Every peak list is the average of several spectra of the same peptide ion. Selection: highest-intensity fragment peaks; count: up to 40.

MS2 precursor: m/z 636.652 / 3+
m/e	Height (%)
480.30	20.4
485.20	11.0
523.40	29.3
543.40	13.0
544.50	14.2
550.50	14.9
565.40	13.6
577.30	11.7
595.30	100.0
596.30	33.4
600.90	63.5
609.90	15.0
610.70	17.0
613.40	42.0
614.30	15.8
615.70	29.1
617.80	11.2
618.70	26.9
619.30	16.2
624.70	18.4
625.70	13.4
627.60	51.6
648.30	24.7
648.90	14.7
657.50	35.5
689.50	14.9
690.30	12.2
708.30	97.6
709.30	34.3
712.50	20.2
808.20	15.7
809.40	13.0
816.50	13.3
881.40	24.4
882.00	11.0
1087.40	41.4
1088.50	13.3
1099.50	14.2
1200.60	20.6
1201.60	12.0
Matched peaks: {"y_4": 480.30, "y_5 +D": 595.30, "y_6 +I": 708.30, "y_9 +YDL": 1099.50, "y_9 2+": 550.50, "y_11 2+ +PV": 648.30, "y_12 2+ +Q": 712.50, "b_5": 485.20, "b_6 +Q": 613.40, "b_10 2+": 544.50, "b_11 +L": 1200.60, "b_11 2+": 600.90, "b_12 2+ +I": 657.50, "b_15 2+ +DDA": 808.20, "b_16 2+ +M(ox)": 881.40, "y_5 iso1": 596.30, "b_6 iso1": 614.30, "y_6 iso1": 709.30, "b_11 iso1": 1201.60}
Possible identities:
  ITGNVQPVYDLIDDAM(ox)K (confidence 90%)
Chemical formula: C83H134N20O29S
Intensity explained: 61%
Source protein: Cysteine synthase 1 (cys11, O59701)
Order taken from the database: I1-V5, P7-V8, Y9-D10, D14-A15

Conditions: Biological source: Schizosaccharomyces pombe. The peptide ions were fragmented by CID. Fragment m/z values are accurate only to about 0.5.